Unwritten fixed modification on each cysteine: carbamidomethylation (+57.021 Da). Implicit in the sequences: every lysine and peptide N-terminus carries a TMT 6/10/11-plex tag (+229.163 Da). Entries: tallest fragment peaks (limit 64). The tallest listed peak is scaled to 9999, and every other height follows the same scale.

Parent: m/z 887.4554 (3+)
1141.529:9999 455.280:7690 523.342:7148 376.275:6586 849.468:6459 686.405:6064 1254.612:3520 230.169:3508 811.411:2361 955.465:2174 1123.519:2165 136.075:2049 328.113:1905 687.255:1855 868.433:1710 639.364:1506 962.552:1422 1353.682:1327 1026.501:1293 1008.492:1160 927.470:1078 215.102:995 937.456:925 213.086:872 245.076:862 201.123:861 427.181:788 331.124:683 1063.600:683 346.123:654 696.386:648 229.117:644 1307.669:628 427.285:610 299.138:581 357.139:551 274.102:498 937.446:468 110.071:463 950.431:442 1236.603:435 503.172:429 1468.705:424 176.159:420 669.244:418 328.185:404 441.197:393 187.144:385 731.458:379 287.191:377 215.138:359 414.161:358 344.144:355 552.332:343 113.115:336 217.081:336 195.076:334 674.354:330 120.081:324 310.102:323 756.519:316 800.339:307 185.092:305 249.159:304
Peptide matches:
  GPAPSGDGSADIVDETLYYFK (confident, 99%)
PTMs: only the fixed ones
Formula: C115[13C]8H184N24[15N]2O39
Precursor mass error: +0.8 ppm
Matched intensity: 90%
Backbone bonds with an ion: 19 of 20
Source protein: Actin-related protein 2/3 complex subunit 3 (NEMVEDRAFT_v1g235176, A7SA67)
Location: 28-48
Organism: Nematostella vectensis
Neutral mass: 2659.344 Da
Ion assignments: 120.08 = immonium F; 136.08 = immonium Y; 185.09 = internal PS; 187.14 = internal TL-CO; 201.12 = internal DI-CO; 215.10 = internal VD; 215.14 = internal TL; 217.08 = internal DE-CO; 229.12 = internal DI; 230.17 = intact tag; 245.08 = internal DE; 274.10 = internal SAD; 287.19 = b1; 328.11 = internal DET-H2O; 328.19 = internal DIV; 331.12 = internal DGSA; 344.14 = internal VDE; 346.12 = internal DET; 357.14 = internal PSGD; 376.28 = y1; 414.16 = internal PSGDG; 427.29 = a3; 455.28 = b3; 523.34 = y2; 552.33 = b4; 639.36 = b5; 686.41 = y3; 696.39 = b6; 811.41 = b7; 849.47 = y4; 868.43 = b8; 927.47 = a9; 937.46 = b9-H2O; 955.47 = b9; 962.55 = y5; 1008.49 = b10-H2O; 1026.50 = b10; 1063.60 = y6; 1123.52 = b11-H2O; 1141.53 = b11; 1236.60 = b12-H2O; 1254.61 = b12; 1307.67 = y8; 1353.68 = b13; 1468.71 = b14

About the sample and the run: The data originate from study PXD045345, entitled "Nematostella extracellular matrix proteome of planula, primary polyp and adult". The biological material was derived from Nematostella vectensis. Conditions of this sample: material: decellularized mesoglea (extracellular matrix). Peptides were generated by digestion with trypsin. Measurements were performed with Q Exactive as the instrument.